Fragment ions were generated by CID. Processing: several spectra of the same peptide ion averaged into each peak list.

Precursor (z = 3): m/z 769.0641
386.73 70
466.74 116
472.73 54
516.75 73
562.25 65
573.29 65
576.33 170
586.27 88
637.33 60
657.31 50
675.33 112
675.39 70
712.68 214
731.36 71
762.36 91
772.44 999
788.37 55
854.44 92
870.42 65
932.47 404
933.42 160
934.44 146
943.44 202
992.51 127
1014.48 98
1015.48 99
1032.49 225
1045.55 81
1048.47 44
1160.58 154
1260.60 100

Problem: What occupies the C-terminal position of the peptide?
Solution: Residue: lysine (K).

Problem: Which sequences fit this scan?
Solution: LMTSELSGNVIDIC(cam)PVGALTSK
Chance of being right: 0.99
Competing matches: -

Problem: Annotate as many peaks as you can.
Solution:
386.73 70 y8(2+)
466.74 116 y9(2+)
472.73 54 ?
516.75 73 ?
562.25 65 b5
573.29 65 ?
576.33 170 y6
586.27 88 ?
637.33 60 y12(2+)
657.31 50 b6-H2O
675.33 112 b6
675.39 70 y7
712.68 214 ?
731.36 71 y21(3+)
762.36 91 b7
772.44 999 y8
788.37 55 ?
854.44 92 ?
870.42 65 ?
932.47 404 y9
933.42 160 b9
934.44 146 b9+i
943.44 202 ?
992.51 127 ?
1014.48 98 b10-H2O
1015.48 99 b10-H2O+i
1032.49 225 b10
1045.55 81 y10
1048.47 44 ?
1160.58 154 y11
1260.60 100 b12